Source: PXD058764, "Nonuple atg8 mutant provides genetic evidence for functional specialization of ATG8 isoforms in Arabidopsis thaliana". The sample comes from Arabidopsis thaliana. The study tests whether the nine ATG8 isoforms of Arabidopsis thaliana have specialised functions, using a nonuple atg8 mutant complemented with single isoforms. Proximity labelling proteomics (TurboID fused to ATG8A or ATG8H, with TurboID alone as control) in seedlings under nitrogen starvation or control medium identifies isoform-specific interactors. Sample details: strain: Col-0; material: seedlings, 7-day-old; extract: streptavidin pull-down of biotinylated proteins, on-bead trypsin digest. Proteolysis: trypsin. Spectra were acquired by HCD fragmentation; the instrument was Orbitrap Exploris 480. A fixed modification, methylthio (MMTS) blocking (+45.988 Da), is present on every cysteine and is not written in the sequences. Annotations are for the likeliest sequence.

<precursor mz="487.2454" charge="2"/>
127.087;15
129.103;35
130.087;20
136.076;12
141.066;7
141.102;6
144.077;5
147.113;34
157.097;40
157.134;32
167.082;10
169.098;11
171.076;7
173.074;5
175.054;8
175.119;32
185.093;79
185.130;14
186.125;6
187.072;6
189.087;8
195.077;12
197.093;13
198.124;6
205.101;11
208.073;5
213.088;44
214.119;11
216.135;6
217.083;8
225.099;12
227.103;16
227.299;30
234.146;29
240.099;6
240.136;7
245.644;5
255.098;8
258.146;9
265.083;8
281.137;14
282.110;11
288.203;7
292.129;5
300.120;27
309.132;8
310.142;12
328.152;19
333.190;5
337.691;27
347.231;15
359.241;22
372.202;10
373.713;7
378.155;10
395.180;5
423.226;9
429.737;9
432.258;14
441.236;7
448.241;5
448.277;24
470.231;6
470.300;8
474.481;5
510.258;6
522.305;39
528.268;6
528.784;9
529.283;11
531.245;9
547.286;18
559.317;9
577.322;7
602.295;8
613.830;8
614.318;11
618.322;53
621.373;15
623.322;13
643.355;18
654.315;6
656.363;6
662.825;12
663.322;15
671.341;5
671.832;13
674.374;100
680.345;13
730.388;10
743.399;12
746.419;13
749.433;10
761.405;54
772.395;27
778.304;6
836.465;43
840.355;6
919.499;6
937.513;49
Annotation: 147.11 -> y1 +K, 234.15 -> y2 +S, 347.23 -> y3 +I, 448.28 -> y4 +T, 577.32 -> y5 +E, 674.37 -> y6 +P, 337.69 -> y6(2+), 761.41 -> y7 +S, 429.74 -> y8(2+) +P, 213.09 -> b2 +DP, 300.12 -> b3 +S, 129.10 -> y1-H2O, 130.09 -> y1-NH3, 216.14 -> y2-H2O, 656.36 -> y6-H2O, 743.40 -> y7-H2O, 372.20 -> y7-H2O(2+), 195.08 -> b2-H2O, 282.11 -> b3-H2O, 185.09 -> a2, 310.14 -> int. PET-H2O, 328.15 -> int. PET, 441.24 -> int. PETI, 528.27 -> int. PETIS
Interpretation: DPSPETISK
Reliability: 0.99
Error: -0.1 ppm | Matched intensity: 38% | Cleavages seen: 8 of 8 | Residues the ladder does not order: none